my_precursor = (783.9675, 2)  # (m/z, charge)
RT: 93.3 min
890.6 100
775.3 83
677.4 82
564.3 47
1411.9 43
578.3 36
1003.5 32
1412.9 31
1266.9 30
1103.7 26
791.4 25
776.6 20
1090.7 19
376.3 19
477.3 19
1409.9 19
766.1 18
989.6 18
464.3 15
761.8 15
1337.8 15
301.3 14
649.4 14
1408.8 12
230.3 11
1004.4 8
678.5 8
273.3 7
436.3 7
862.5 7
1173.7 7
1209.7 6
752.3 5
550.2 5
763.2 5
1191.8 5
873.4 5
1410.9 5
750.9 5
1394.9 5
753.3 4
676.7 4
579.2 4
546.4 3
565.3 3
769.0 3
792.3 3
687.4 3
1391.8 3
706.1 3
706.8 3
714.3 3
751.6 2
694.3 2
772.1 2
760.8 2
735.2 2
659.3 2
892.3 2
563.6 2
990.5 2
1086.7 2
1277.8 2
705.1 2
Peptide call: (tmt)-AYNVNVLSTK(tmt)
Probability: 99%
Alternative assignments: none found
Mods: a TMT 6/10/11-plex tag on the N-terminus and a TMT 6/10/11-plex tag on K10; Elemental formula: C65[13C]8H121N15[15N]2O20; Precursor error: +1.4 ppm; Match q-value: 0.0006; From protein: Formimidoyltransferase-cyclodeaminase (PAPYR_10839, A0ABQ8U6W1); Location: 184-193; Neutral mass: 1565.920 Da; Peptide ends: one end was not made by the enzyme; Order not shown by the fragments: V6-L7
Ion assignments: 273.3 (a1), 301.3 (b1), 376.3 (y1), 436.3 (a2), 464.3 (b2), 477.3 (y2), 546.4 (y3-H2O), 564.3 (y3), 565.3 (y3 M+1), 578.3 (b3), 579.2 (b3 M+1), 649.4 (a4), 659.3 (b4-H2O), 677.4 (y4 or b4), 775.3 (precursor-H2O++), 776.6 (y5), 791.4 (b5), 792.3 (b5 M+1), 862.5 (a6), 890.6 (y6), 989.6 (y7), 990.5 (y7 M+1), 1003.5 (b7), 1004.4 (b7 M+1), 1090.7 (b8), 1103.7 (y8), 1173.7 (b9-H2O), 1191.8 (b9), 1266.9 (y9)

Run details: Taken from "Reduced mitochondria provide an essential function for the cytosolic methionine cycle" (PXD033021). The sample analysed here came from Paratrimastix pyriformis. Sample conditions: material: cells; tmt channels: differential centrifugation subcellular fractions (LOPIT). Protein cleavage by trypsin. Data were collected with CID fragmentation on Orbitrap Fusion. MS2 resolution: low (0.5 m/z tolerance).